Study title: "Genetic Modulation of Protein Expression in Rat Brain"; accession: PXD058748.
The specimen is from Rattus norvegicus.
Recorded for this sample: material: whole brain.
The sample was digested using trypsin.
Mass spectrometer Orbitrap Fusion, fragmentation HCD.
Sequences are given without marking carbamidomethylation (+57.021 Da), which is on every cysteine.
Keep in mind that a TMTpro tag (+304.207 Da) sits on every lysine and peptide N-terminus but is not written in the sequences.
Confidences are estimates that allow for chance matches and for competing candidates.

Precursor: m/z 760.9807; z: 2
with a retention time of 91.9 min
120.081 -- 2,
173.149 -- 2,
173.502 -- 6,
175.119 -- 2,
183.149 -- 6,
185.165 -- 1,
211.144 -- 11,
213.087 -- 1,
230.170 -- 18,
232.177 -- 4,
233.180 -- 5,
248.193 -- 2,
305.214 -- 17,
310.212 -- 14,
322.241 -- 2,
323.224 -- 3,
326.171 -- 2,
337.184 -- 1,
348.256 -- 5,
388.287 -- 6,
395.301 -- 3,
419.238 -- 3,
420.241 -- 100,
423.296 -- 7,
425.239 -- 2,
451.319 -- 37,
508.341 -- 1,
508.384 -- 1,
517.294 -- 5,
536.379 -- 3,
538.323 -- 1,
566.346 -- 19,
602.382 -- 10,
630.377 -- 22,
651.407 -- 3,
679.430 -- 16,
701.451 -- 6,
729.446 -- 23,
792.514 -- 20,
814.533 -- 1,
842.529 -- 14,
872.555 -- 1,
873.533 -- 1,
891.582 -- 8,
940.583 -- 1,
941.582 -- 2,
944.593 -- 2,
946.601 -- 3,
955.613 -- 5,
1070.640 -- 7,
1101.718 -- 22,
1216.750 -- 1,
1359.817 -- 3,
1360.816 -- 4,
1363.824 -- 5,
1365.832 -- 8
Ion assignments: PL-CO internal at 183.149, PL internal at 211.144, whole tag at 305.214, PLV internal at 310.212, b1 at 420.241, PLVL internal at 423.296, y1 at 451.319, b2 at 517.294, PLVLL internal at 536.379, y2 at 566.346, a3 at 602.382, b3 at 630.377, PLVLLD internal at 651.407, y3 at 679.430, a4 at 701.451, b4 at 729.446, y4 at 792.514, a5 at 814.533, b5 at 842.529, y5 at 891.582, b6 at 955.613, b7 at 1070.640, y7 at 1101.718
Interpretation: DPLVLLDK [almost certain]
Formula: C58[13C]14H123N11[15N]4O19
Theoretical neutral mass: 1519.9471 Da
Intensity explained: 78%
Backbone bonds with an ion: 7 of 7
Organism: Rattus norvegicus
Measured neutral mass: 1519.947 Da
Order taken from the database: none